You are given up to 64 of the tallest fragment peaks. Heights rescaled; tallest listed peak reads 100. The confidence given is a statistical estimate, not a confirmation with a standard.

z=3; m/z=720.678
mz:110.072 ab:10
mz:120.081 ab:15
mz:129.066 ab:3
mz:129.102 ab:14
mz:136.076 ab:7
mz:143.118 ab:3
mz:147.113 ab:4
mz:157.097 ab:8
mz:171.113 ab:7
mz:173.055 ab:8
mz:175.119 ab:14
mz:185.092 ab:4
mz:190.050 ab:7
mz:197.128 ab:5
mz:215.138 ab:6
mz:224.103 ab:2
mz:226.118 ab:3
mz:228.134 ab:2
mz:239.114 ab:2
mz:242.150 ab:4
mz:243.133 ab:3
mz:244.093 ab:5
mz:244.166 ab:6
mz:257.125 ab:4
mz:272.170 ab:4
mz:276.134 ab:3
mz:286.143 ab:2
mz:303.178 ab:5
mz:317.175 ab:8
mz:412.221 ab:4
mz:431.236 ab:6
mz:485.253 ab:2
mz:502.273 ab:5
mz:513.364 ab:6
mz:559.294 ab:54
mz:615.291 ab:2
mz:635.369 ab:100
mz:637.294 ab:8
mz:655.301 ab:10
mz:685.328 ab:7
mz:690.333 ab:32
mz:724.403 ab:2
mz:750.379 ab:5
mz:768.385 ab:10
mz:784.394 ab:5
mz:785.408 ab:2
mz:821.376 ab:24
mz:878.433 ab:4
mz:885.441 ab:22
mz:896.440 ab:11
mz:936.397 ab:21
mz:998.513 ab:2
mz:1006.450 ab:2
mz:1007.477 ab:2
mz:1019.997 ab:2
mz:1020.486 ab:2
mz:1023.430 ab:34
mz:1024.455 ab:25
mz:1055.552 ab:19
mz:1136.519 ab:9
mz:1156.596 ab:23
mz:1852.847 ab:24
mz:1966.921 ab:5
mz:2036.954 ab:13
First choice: DGAGPSGLLQQISDMMGAQGAR
Estimated probability: 99%
Elemental formula: C87H146N28O32S2
Organism: Apis mellifera
Measured neutral mass: 2159.012 Da
Residues the ladder does not order: D1-G2, G4-L8, G20-A21
Labelled peaks: b2 173.06; y1 175.12; AGP internal 226.12; b3 244.09; GAQ internal 257.13; y3 303.18; y4 431.24; y5-NH3 485.25; y5 502.27; y6 559.29; b8-H2O 637.29; b8 655.30; y7 690.33; b9-H2O 750.38; b9 768.39; y8 821.38; b10-H2O 878.43; b10 896.44; y9 936.40; b11-NH3 1007.48; y10 1023.43; y11 1136.52

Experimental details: The sample was taken from Apis mellifera. The study asks why honey bees selected for royal jelly production raise far more queens, focusing on sensory differences in nurse bees. Antennal proteomes of nurse bees from unselected Italian bees and royal jelly bees (3 colonies each) were compared by label-free quantification. The enzyme used for digestion was trypsin. Measured on Q Exactive.